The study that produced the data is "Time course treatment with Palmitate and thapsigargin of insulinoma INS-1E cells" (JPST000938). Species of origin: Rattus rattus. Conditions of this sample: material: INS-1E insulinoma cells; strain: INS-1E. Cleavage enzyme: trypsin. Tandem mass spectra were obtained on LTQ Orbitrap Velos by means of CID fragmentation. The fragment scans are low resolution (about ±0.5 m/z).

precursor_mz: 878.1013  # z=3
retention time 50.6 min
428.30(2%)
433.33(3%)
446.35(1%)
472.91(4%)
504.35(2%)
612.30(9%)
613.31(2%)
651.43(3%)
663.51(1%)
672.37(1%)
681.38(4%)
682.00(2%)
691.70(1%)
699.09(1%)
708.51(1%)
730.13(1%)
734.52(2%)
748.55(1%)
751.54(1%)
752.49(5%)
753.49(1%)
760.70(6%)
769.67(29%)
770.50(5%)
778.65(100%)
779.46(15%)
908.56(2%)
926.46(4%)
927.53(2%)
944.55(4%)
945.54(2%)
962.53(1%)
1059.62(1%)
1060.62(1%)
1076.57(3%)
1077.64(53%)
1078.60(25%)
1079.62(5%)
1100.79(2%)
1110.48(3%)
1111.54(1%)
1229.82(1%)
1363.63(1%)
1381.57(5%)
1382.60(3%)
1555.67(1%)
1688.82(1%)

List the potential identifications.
{"[+304.2054]-QAFTPIDPPSGSADASPAGDRDR": "secure"}

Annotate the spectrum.
| m/z | ion |
|---|---|
| 944.55 | y9 |
| 472.91 | y9^2+ |
| 681.38 | y14^2+ |
| 778.65 | y16^2+ |
| 433.33 | b1 |
| 504.35 | b2 |
| 651.43 | b3 |
| 752.49 | b4 |
| 1077.64 | b7 |
| 428.30 | y3-H2O |
| 926.46 | y9-H2O |
| 769.67 | y16-H2O^2+ |
| 734.52 | b4-H2O |
| 753.49 | b4 13C |
| 927.53 | y9-H2O 13C |
| 945.54 | y9 13C |
| 1078.60 | b7 13C |